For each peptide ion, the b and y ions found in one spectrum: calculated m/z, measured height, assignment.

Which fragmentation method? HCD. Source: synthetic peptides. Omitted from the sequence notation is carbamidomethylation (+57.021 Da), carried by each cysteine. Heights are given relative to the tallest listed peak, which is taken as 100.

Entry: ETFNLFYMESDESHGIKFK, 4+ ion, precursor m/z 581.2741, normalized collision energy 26
147.113|5 (y1),
231.098|3 (b2),
294.181|6 (y2),
365.224|1 (y6++),
383.196|2 (y10+++),
408.740|3 (y7++),
422.276|5 (y3),
469.891|11 (y12+++),
473.261|3 (y8++),
492.209|7 (b4),
524.245|12 (y13+++),
530.775|10 (y9++),
573.268|1 (y14+++),
574.291|57 (y10++),
592.382|4 (y5),
605.293|28 (b5),
638.812|87 (y11++),
704.332|100 (y12++),
752.361|17 (b6),
785.864|84 (y13++),
816.473|4 (y7),
859.398|11 (y14++),
915.425|6 (b7),
915.940|2 (y15++),
945.515|4 (y8),
1147.574|1 (y10),
1276.617|2 (y11)

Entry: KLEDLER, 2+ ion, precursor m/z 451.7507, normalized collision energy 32
175.119|18 (y1),
242.186|4 (b2),
304.162|3 (y2),
371.229|2 (b3),
417.246|26 (y3),
486.256|3 (b4),
532.273|19 (y4),
661.315|76 (y5),
774.399|100 (y6)

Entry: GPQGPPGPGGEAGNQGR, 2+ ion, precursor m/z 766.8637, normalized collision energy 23
155.081|1 (b2),
175.119|2 (y1),
232.140|6 (y2),
283.140|7 (b3),
340.162|11 (b4),
360.199|3 (y3),
437.214|8 (b5),
531.263|6 (y5),
534.267|2 (b6),
591.289|10 (b7),
597.286|100 (y13++),
602.300|10 (y6),
625.797|41 (y14++),
689.827|25 (y15++),
731.343|1 (y7),
738.353|7 (y16++),
745.363|4 (b9),
788.365|5 (y8),
931.427|7 (b11),
942.439|14 (y10),
999.460|5 (y11),
1002.464|2 (b12),
1096.513|17 (y12),
1173.528|2 (b14),
1193.566|16 (y13),
1250.587|20 (y14),
1301.587|2 (b15),
1358.608|1 (b16)

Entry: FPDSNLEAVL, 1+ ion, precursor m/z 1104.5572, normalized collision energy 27
245.128|2 (b2),
360.155|3 (b3),
447.187|4 (b4),
561.230|13 (b5),
674.314|33 (b6),
803.357|49 (b7),
874.394|61 (b8),
957.489|6 (y9),
973.463|100 (b9)